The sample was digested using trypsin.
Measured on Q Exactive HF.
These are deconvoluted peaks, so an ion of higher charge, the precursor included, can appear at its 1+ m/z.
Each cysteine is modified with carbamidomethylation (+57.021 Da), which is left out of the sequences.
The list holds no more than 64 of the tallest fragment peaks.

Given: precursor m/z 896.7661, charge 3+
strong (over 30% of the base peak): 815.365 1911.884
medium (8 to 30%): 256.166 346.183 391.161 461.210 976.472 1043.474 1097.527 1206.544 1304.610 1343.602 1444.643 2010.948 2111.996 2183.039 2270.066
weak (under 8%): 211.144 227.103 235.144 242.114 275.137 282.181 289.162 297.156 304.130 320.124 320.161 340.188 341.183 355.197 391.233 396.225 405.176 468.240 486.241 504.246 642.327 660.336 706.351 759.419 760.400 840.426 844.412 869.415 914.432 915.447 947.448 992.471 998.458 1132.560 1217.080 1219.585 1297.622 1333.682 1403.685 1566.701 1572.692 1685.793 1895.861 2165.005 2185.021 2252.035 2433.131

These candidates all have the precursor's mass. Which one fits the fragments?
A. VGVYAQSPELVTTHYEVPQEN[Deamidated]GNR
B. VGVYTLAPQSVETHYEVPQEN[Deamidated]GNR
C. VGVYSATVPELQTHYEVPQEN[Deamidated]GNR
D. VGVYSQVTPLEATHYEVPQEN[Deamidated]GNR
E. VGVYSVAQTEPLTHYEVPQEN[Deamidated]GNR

C
b and y ions with a match: 14 for A, 13 for B, 18 for C, 14 for D and 14 for E.

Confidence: 0.99
Peak labels:
* 289.16 = y2
* 346.18 = y3
* 461.21 = y4
* 815.37 = y7
* 914.43 = y8
* 1043.47 = y9
* 1206.54 = y10
* 1343.60 = y11
* 1444.64 = y12
* 1572.69 = y13
* 1685.79 = y14
* 1911.88 = y16
* 2010.95 = y17
* 2112.00 = y18
* 2183.04 = y19
* 2270.07 = y20
* 2433.13 = y21
* 256.17 = b3
* 947.45 = y16-H2O^2+
* 660.34 = b7-H2O
* 227.10 = internal-PE
* 320.16 = internal-GVY
* 340.19 = internal-PEL
* 706.35 = internal-PELQTH